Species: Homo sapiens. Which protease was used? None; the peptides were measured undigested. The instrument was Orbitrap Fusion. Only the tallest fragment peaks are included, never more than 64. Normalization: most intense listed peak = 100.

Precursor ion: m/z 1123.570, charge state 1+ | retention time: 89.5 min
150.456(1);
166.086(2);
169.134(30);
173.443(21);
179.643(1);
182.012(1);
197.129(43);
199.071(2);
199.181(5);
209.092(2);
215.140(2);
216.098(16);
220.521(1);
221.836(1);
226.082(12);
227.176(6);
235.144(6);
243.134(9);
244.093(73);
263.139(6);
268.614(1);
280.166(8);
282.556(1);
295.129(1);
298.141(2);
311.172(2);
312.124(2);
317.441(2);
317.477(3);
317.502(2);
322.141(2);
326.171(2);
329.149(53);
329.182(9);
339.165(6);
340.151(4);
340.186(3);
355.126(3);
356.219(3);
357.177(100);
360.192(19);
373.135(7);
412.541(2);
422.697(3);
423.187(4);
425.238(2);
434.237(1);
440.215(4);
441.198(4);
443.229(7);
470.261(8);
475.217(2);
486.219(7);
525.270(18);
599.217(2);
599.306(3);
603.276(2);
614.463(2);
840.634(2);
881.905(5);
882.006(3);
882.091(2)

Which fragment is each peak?
357.18 [b3] | 244.09 [b2] | 329.15 [y2] | 197.13 [PV internal] | 169.13 [PV-CO internal] | 360.19 [PVY internal] | 525.27 [y4] | 216.10 [a2] | 243.13 [EI internal] | 329.18 [a3] | 470.26 [b4] | 235.14 [VY-CO internal] | 227.18 [II internal] | 263.14 [VY internal] | 199.18 [II-CO internal] | 599.31 [b5] | 356.22 [EII internal] | 340.19 [IEP internal] | 215.14 [EI-CO internal] | 326.17 [EPV internal] | 166.09 [y1]

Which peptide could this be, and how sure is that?
NEIIEPVYF (prob. 99%)